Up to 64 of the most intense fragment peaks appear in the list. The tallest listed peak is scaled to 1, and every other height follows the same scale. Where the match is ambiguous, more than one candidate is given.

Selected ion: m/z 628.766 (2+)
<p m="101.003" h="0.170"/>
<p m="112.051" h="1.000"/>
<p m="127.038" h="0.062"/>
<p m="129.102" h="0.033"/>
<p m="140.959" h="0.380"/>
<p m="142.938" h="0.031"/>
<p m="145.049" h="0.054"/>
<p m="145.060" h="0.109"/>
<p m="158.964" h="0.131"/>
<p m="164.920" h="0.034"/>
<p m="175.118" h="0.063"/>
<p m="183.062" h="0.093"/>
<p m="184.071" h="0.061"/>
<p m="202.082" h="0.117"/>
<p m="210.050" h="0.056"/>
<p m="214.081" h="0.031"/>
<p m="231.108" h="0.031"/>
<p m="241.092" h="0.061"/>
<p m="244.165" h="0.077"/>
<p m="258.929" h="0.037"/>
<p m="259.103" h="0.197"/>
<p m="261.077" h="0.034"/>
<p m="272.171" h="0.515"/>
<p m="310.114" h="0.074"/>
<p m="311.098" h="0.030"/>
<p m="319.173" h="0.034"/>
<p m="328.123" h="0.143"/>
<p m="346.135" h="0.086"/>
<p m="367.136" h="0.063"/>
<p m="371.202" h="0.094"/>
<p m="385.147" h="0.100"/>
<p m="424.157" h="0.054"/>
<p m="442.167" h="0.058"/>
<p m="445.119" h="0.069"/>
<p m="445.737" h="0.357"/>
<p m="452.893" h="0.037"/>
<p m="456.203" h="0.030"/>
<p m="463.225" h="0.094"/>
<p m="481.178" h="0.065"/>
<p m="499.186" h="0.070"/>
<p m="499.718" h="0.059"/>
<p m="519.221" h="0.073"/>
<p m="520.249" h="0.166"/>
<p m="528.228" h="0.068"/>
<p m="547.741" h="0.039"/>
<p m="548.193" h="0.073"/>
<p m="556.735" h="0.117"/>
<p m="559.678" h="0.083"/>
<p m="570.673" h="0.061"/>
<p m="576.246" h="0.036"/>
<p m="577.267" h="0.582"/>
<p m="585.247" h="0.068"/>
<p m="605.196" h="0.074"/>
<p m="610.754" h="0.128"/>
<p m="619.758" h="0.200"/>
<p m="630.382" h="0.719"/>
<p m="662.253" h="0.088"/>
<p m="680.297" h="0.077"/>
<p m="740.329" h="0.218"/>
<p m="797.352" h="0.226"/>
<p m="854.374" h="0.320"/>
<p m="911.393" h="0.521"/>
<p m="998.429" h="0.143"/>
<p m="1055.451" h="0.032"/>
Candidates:
#1 SGGGSGGGYGGGSGSR (prob. 99%)
Modified residues: none | Molecular formula: C47H73N19O22 | Calculated mass: 1255.5178 Da | Explained intensity: 46% | Protein: Keratin, type I cytoskeletal 9 (KRT9, P35527) | Protein positions: 564-579 | Stretches of unproven order: G12-S13, G14-S15
Ion assignments:
<p m="101.003" h="0.170"/> ?
<p m="112.051" h="1.000"/> ?
<p m="127.038" h="0.062"/> ?
<p m="129.102" h="0.033"/> ?
<p m="140.959" h="0.380"/> ?
<p m="142.938" h="0.031"/> ?
<p m="145.049" h="0.054"/> ?
<p m="145.060" h="0.109"/> b2
<p m="158.964" h="0.131"/> ?
<p m="164.920" h="0.034"/> ?
<p m="175.118" h="0.063"/> y1
<p m="183.062" h="0.093"/> ?
<p m="184.071" h="0.061"/> b3-H2O
<p m="202.082" h="0.117"/> b3
<p m="210.050" h="0.056"/> ?
<p m="214.081" h="0.031"/> ?
<p m="231.108" h="0.031"/> a4
<p m="241.092" h="0.061"/> b4-H2O
<p m="244.165" h="0.077"/> ?
<p m="258.929" h="0.037"/> ?
<p m="259.103" h="0.197"/> b4
<p m="261.077" h="0.034"/> ?
<p m="272.171" h="0.515"/> ?
<p m="310.114" h="0.074"/> ?
<p m="311.098" h="0.030"/> ?
<p m="319.173" h="0.034"/> y3
<p m="328.123" h="0.143"/> b5-H2O
<p m="346.135" h="0.086"/> b5
<p m="367.136" h="0.063"/> ?
<p m="371.202" h="0.094"/> ?
<p m="385.147" h="0.100"/> b6-H2O
<p m="424.157" h="0.054"/> ?
<p m="442.167" h="0.058"/> b7-H2O
<p m="445.119" h="0.069"/> ?
<p m="445.737" h="0.357"/> ?
<p m="452.893" h="0.037"/> ?
<p m="456.203" h="0.030"/> y11++
<p m="463.225" h="0.094"/> y5
<p m="481.178" h="0.065"/> ?
<p m="499.186" h="0.070"/> b8-H2O
<p m="499.718" h="0.059"/> y12++
<p m="519.221" h="0.073"/> y13-H2O++
<p m="520.249" h="0.166"/> y6
<p m="528.228" h="0.068"/> y13++
<p m="547.741" h="0.039"/> ?
<p m="548.193" h="0.073"/> ?
<p m="556.735" h="0.117"/> y14++
<p m="559.678" h="0.083"/> ?
<p m="570.673" h="0.061"/> ?
<p m="576.246" h="0.036"/> y15-H2O++
<p m="577.267" h="0.582"/> y7
<p m="585.247" h="0.068"/> y15++
<p m="605.196" h="0.074"/> ?
<p m="610.754" h="0.128"/> ?
<p m="619.758" h="0.200"/> precursor-H2O++
<p m="630.382" h="0.719"/> ?
<p m="662.253" h="0.088"/> b9-H2O
<p m="680.297" h="0.077"/> ?
<p m="740.329" h="0.218"/> y8
<p m="797.352" h="0.226"/> y9
<p m="854.374" h="0.320"/> y10
<p m="911.393" h="0.521"/> y11
<p m="998.429" h="0.143"/> y12
<p m="1055.451" h="0.032"/> y13

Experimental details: The sample comes from Homo sapiens. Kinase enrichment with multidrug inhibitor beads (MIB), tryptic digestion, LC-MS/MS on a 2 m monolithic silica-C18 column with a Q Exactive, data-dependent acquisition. Conditions of this sample: extract: multidrug inhibitor bead kinase enrichment; method: 2 m monolithic silica-C18 column, Q Exactive. Ion dissociation was performed by HCD.